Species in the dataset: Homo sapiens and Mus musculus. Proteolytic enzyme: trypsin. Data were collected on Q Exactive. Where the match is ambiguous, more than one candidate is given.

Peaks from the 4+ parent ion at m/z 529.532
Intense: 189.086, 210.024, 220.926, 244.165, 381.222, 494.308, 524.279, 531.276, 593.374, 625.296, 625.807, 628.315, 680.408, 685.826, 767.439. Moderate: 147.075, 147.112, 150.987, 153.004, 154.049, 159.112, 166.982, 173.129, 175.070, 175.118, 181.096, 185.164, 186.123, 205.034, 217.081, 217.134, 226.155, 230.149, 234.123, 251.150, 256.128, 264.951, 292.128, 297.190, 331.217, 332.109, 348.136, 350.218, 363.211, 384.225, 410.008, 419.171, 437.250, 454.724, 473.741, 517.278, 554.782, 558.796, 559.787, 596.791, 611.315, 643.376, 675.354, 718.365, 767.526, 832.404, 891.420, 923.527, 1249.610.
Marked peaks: y1 +K at 147.112, y2 +P at 244.165, y3 +H at 381.222, y4 +I at 494.308, y5 +V at 593.374, y5++ at 297.190, y6 +S at 680.408, y7 +S at 767.439, y7++ at 384.225, y9 +GV at 923.527, b2 +TK at 230.149, b6 at 643.376, b10++ at 531.276, b11++ +M at 596.791, b12 +G at 1249.610, y2-H2O at 226.155, y3-H2O at 363.211, int PFC at 348.136, int VIH at 350.218, int PFCA at 419.171, int SVIH at 437.250
ID: TKDGKLPFCAMGVSSVIHPK
Match confidence: secure
Formula: C94H155N25O26S2; Bonds covered: 12 of 19; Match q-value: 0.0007; Protein match: Oxygen-dependent coproporphyrinogen-III oxidase, mitochondrial (CPOX, P36551); Measured neutral mass: 2114.099 Da; Stretches of unproven order: T1-K2, D3-L6, P7-A10